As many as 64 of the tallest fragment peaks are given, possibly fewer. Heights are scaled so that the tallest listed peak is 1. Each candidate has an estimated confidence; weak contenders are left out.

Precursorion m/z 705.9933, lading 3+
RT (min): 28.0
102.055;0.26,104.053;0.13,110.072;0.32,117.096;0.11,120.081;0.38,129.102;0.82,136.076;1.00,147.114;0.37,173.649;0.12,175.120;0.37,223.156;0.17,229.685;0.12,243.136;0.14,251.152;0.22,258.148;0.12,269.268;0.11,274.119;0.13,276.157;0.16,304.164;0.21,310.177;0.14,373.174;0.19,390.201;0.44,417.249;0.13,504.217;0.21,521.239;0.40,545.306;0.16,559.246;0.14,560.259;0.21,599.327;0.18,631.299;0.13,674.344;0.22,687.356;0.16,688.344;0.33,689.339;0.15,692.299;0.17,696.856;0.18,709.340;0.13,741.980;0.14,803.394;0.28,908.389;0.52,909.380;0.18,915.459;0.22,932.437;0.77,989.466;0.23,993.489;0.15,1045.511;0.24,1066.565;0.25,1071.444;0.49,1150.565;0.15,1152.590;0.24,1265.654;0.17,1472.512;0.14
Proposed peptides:
#1 HIYYDTDYIEEEQLER: 99%
Chemical formula: C94H134N22O34
Theoretical neutral mass: 2114.9433 Da
Explained intensity: 43%
Bonds covered: 11 of 15
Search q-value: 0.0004
Source protein: Acetoin utilization deacetylase AcuC (SAMN02745219_00449, A0A1M6BMN4)
Protein positions: 351-366
Order not fixed by the main ion series: H1-I2, Y3-D5, T6-D7
Peak assignments: 102.055 is imm. E, 110.072 is imm. H, 136.076 is imm. Y, 175.120 is y1, 223.156 is a2, 243.136 is int. IE, 251.152 is b2, 304.164 is y2, 417.249 is y3, 545.306 is y4, 674.344 is y5, 692.299 is b5, 803.394 is y6, 908.389 is b7, 932.437 is y7, 1045.511 is y8, 1071.444 is b8

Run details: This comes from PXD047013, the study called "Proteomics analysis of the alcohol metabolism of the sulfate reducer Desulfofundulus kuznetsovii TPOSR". The sample is from Desulfofundulus sp. TPOSR. Recorded for this sample: strain: TPOSR (DSM 110707); genome: GCF_011393055.1; material: cells; treatment: lactate (20 mM) as electron donor; time: mid-exponential phase. Cleaved with trypsin. How were the spectra acquired? On Orbitrap Exploris 480, using HCD.